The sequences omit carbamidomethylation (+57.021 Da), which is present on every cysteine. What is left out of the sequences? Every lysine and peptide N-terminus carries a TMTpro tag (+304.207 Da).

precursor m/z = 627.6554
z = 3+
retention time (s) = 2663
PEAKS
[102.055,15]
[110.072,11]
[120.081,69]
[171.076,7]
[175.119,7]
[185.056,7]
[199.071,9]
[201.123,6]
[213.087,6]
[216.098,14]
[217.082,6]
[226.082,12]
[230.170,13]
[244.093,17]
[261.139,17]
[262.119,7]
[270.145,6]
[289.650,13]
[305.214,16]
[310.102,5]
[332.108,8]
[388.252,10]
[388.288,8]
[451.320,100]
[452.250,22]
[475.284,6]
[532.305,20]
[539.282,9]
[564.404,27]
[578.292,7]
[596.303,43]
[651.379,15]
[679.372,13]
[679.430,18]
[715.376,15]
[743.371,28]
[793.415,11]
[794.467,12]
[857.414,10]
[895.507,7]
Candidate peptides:
#1 M[+15.9949]SGFNETDDLK (prob. 99%)
PTMs: oxidation on M1
Error: -2.1 ppm
Cleavages seen: 9 of 10
Measured neutral mass: 1879.944 Da
Order not shown by the fragments: T7-D8
Annotation: 102.055: Imm-E; 120.081: Imm-F; 199.071: internal TD-H2O; 216.098: internal NE-CO; 217.082: internal TD; 226.082: internal NE-H2O; 244.093: internal NE; 262.119: internal FN; 305.214: whole tag; 332.108: internal TDD; 451.320: y(1); 452.250: b(1); 475.284: b(2)-CH4SO; 532.305: b(3)-CH4SO; 539.282: b(2); 564.404: y(2); 578.292: b(3)-H2O; 596.303: b(3); 679.372: b(4)-CH4SO; 679.430: y(3); 715.376: a(4); 743.371: b(4); 793.415: b(5)-CH4SO; 857.414: b(5); 895.507: y(5)

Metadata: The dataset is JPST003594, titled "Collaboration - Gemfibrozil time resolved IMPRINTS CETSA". Source organism: Homo sapiens. Conditions of this sample: strain: PC3; fraction: 8. Digestion of the proteins employed trypsin. These are HCD spectra acquired on Q Exactive.